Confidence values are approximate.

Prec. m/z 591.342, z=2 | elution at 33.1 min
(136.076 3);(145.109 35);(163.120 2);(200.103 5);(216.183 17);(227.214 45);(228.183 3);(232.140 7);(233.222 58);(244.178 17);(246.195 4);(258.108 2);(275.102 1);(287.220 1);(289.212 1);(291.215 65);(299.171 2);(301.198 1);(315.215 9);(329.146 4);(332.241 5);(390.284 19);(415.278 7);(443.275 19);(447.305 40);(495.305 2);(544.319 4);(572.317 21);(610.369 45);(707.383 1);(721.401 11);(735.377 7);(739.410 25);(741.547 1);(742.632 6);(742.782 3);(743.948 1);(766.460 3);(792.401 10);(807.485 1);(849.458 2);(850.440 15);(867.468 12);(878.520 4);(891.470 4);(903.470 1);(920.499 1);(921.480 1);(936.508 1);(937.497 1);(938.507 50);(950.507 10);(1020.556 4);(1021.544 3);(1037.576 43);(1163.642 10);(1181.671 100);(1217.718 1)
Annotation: 291.215 y1, 390.284 y2, 447.305 y3, 610.369 y4, 739.410 y5, 867.468 y6, 938.507 y7, 244.178 b1, 315.215 b2, 443.275 b3, 572.317 b4, 735.377 b5, 792.401 b6, 891.470 b7, 721.401 y5-18, 849.458 y6-18, 850.440 y6-17, 920.499 y7-18, 921.480 y7-17, 216.183 a1, 287.220 a2, 415.278 a3, 544.319 a4, 707.383 a5, 1181.671 precursor, 200.103 int. AQ, 258.108 int. QE, 329.146 int. AQE, 136.076 Y immonium, 145.109 tag ion
Possible identities:
1. (+144.10)-VAQEYGVK(+144.10) (99%)
Monoisotopic mass: 1180.6696 Da
Cleavages seen: 7 of 7
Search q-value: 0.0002
From protein: Small ribosomal subunit protein uS11 (rpsK, Q5F5V0)
Location: 75-82
Taxon: Neisseria gonorrhoeae

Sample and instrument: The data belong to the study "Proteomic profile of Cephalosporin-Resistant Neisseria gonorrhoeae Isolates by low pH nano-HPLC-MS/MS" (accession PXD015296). This one is from Neisseria gonorrhoeae. Sample details: material: cells; medium: GC agar; time: 20 h growth; extract: whole-cell lysate, tryptic peptides; itraq channels: reference strain ATCC 49226 (114) and three cephalosporin-resistant clinical isolates (115, 116, 117). Protease for the digest: trypsin. Instrument of acquisition: Q Exactive.